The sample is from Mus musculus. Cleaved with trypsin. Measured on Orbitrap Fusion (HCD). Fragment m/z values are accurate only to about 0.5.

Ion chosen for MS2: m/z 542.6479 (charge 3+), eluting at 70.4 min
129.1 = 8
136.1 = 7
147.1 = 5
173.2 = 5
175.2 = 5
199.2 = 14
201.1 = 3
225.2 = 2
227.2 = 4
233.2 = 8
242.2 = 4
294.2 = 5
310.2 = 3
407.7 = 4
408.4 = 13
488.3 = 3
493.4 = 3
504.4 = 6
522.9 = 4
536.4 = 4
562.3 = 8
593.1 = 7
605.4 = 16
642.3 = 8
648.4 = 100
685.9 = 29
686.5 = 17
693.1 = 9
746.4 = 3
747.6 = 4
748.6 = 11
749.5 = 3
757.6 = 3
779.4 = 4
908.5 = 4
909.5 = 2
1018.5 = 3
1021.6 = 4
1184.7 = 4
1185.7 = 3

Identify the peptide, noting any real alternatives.
IQSIYLEKFPIFK
How sure: 99%

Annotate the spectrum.
ion	m/z
y1-H2O	129.1
immonium Y	136.1
y1	147.1
b2-NH3	225.2
b2	242.2
y2	294.2
b8^2	488.3
y4	504.4
y9^2	593.1
b5	605.4
y11^2	693.1
y12-NH3^2	748.6
y6	779.4
y7	908.5
y7 M+1	909.5
y8	1021.6
y9	1184.7
y9 M+1	1185.7

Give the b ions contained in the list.
b2, b5 and b8.